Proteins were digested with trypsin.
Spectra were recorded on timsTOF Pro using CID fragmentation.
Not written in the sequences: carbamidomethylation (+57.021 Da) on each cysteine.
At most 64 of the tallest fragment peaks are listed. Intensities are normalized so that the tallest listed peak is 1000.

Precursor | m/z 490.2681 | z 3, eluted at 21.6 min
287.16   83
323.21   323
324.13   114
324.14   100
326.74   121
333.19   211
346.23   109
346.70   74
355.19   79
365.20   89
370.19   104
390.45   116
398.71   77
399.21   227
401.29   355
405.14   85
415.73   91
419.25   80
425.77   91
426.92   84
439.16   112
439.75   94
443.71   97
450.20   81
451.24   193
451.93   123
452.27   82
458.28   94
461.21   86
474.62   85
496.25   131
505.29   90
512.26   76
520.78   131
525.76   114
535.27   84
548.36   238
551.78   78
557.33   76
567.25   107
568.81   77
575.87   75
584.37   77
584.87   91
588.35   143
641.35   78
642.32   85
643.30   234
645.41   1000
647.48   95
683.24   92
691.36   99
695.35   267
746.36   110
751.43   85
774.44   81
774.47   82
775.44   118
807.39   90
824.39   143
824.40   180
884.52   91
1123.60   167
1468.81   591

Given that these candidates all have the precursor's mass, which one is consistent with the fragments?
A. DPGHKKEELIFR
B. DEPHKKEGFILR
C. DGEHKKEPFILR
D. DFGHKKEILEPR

Pick C, DGEHKKEPFILR. Counting the matched b and y ions gives 1 for A, 2 for B, 9 for C and 1 for D.

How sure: 99%
Fragment annotation:
m/z 645.41: y5
m/z 401.29: y3
m/z 323.21: y5++
m/z 695.35: b6
m/z 548.36: y4
m/z 824.39: b7
m/z 451.93: y11+++
m/z 324.13: int(GEH)
m/z 525.76: b9-H2O++
m/z 439.16: b4
m/z 567.25: b5
m/z 584.87: y9++ isotope
m/z 884.52: y7-H2O
m/z 774.44: y6
m/z 584.37: y9++